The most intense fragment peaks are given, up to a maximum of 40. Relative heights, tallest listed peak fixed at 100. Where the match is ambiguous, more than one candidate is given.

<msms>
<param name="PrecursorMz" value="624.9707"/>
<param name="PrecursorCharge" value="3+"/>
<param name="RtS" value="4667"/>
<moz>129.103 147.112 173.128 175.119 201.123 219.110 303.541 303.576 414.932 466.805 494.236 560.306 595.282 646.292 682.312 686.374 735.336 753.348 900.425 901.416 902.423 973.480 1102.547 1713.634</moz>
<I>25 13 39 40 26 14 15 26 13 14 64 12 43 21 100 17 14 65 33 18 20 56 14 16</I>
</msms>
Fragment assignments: y(1) +R 175.12; y(3)++ +FD 219.11; y(4) +G 494.24; y(5) +T 595.28; y(6) +S 682.31; y(7) +A 753.35; y(8) +F 900.43; b(2) +SL 201.12; b(6) 686.37; b(9) +SEA 973.48; y(7)-H2O 735.34; b(10)-H2O 1102.55; a(2) 173.13
Top hit: SLDKEISEAFASTGFDR
Certainty: near certain
Modified residues: none
Theoretical neutral mass: 1871.8901 Da
Precursor error: +0.1 ppm
Explained intensity: 73%
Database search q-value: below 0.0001
From protein: BCL2 like 13 (BCL2L13, A0AAA9SC71)
Protein's organism: Bos taurus
Stretches of unproven order: S1-L2, D3-I6, S7-A9, F15-D16

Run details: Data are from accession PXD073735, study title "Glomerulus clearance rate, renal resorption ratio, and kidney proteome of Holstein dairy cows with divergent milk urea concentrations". The biological source of the sample is Bos taurus. Sample details: strain: German Holstein; material: kidney cortex and medulla; medium: total mixed ration, 15% crude protein. Enzyme: trypsin. These spectra were measured on Q Exactive HF.